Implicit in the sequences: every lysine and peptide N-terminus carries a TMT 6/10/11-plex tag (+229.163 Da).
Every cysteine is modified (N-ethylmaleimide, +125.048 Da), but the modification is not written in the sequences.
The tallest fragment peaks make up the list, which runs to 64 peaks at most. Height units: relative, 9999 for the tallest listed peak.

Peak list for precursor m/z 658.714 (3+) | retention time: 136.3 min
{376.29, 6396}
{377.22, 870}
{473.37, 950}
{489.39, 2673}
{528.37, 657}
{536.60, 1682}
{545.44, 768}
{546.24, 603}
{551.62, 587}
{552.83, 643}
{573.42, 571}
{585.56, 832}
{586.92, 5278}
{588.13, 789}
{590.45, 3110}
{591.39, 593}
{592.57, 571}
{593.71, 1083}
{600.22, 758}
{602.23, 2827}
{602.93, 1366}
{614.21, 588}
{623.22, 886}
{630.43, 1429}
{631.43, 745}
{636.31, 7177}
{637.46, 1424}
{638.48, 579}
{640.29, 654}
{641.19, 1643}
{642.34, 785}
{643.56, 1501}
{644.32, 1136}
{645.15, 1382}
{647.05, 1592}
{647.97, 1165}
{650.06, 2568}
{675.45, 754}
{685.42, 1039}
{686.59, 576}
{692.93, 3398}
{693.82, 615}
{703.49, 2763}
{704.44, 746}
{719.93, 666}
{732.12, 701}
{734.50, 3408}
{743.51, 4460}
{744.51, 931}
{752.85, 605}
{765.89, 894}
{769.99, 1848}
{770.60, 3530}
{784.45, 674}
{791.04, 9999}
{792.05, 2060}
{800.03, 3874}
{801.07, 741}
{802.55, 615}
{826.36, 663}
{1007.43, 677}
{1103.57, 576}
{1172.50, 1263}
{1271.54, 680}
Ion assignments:
376.29 y(1)
377.22 y(1) isotope
489.39 y(2)
573.42 y(3)-NH3
586.92 b(8)(2+)
590.45 y(3)
591.39 y(3) isotope
636.31 b(9)(2+)
685.42 y(4)-H2O
686.59 y(4)-H2O isotope
692.93 b(10)(2+)
703.49 y(4)
704.44 y(4) isotope
734.50 b(11)-H2O(2+)
743.51 b(11)(2+)
791.04 b(12)-H2O(2+)
800.03 b(12)(2+)
802.55 y(5)
1172.50 b(8)
1271.54 b(9)
Best match: GLLMDCNAVLTLK, probability 99%
Modifications: only the fixed ones; Calculated monoisotopic mass: 1973.1095 Da; Explained intensity: 55%; Bonds covered: 5 of 12; Source protein: ELMO domain-containing protein 2 (Elmod2, Q8BGF6); Species: Mus musculus; Neutral mass: 1973.120 Da

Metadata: Biological source: Mus musculus. The proteins were cleaved with trypsin. How were the spectra acquired? On LTQ Orbitrap Velos, using CID. MS2 resolution: low (0.5 m/z tolerance).